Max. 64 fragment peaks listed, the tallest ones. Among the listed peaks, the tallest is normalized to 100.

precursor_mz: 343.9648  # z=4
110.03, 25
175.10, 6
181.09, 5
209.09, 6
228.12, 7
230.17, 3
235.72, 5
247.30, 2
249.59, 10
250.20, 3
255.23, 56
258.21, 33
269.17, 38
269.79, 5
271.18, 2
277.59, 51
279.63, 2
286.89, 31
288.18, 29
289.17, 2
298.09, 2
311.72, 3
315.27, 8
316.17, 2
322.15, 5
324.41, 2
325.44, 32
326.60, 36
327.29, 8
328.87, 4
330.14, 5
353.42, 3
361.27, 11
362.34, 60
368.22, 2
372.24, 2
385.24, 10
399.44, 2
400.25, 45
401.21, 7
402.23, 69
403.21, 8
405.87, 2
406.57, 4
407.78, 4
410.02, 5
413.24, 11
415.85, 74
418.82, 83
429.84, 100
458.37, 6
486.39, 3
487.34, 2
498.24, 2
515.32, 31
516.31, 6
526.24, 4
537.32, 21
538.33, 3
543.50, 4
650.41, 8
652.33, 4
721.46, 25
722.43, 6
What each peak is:
  175.10 y1 +R
  288.18 y2 +L
  402.23 y3 +N
  515.32 y4 +L
  258.21 y4²⁺
  652.33 y5 +H
  326.60 y5²⁺
  362.34 y6²⁺ +A
  418.82 y7²⁺ +I
  325.44 y8³⁺ +H
  400.25 b2 +[TMT6plex]-IG
  537.32 b3 +H
  269.17 b3²⁺
  650.41 b4 +I
  721.46 b5 +A
  361.27 b5²⁺
  429.84 b6²⁺ +H
  286.89 b6³⁺
  486.39 b7²⁺ +L
  543.50 b8²⁺ +N
  385.24 y3-NH3
  498.24 y4-NH3
  315.27 a1
  372.24 a2
  110.03 H immonium
  401.21 b2 isotope
  403.21 y3 isotope
  516.31 y4 isotope
  538.33 b3 isotope
  722.43 b5 isotope
Candidate: [TMT6plex]-IGHIAHLNLR
Est. probability: 99%
Modified residues: a TMT 6/10/11-plex tag on the N-terminus
Molecular formula: C59[13C]4H106N19[15N]O14
Mass error: -0.1 ppm
Explained intensity: 71%
Cleavages seen: 8 of 9
Species: Homo sapiens
Neutral mass: 1371.830 Da
Order not shown by the fragments: I1-G2

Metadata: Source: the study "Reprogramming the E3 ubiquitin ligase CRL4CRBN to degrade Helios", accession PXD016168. The analysed material came from Homo sapiens. Experimental condition: run type: fraction series; strain: Jurkat; material: cells; health: T-cell acute lymphoblastic leukemia cell line; time: 4 hours; tmt channels: vehicle (DMSO) x3, ALV1 1 µM, ALV2 1 µM; fraction: 2. The digesting enzyme was trypsin. How were the spectra acquired? On Orbitrap Fusion Lumos, using CID. Fragment m/z values are accurate only to about 0.5.